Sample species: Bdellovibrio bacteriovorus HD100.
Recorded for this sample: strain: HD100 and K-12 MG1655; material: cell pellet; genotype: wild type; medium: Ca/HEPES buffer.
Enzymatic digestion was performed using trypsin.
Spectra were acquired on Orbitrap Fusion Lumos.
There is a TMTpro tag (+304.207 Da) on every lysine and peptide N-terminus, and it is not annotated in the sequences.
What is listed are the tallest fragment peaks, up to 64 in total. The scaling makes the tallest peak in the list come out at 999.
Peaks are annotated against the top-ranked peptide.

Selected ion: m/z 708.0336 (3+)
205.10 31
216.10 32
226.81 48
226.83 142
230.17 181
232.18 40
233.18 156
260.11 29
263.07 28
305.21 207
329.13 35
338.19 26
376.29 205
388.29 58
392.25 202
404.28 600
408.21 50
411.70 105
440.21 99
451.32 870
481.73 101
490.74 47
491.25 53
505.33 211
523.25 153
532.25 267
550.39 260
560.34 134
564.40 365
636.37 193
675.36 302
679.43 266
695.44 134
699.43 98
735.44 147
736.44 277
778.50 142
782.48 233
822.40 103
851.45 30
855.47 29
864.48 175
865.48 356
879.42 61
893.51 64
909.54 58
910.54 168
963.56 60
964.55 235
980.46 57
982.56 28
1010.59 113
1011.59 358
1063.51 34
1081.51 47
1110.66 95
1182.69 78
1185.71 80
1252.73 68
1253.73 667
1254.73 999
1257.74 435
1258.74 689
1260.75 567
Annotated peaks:
305.21  whole tag
392.25  b1
451.32  y1
560.34  b3
564.40  y2
675.36  b4
695.44  y3
782.48  y4
822.40  b5
879.42  b6
893.51  y5-NH3
910.54  y5
980.46  b7
1063.51  b8-H2O
1081.51  b8
Candidate sequences:
1) SPADM(+15.99)GTTMQSMLK (prob. 0.99)
Mods: oxidation on M5
Calculated monoisotopic mass: 2121.0765 Da
Precursor error: +1.1 ppm
Cleavages seen: 12 of 13
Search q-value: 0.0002
Protein match: Succinate--CoA ligase [ADP-forming] subunit alpha (sucD, Q6MGW0)
Position in protein: 276-289
Organism: Bdellovibrio bacteriovorus
Precursor neutral mass: 2121.079 Da
Probably co-isolated: VTMVEVK, charge 2, m/z 707.43; its peaks: b2 505.33, y2 550.39, b3 636.37, y3 679.43, b4 735.44, y4 778.50, b5 864.48, y5 909.54, y6 1010.59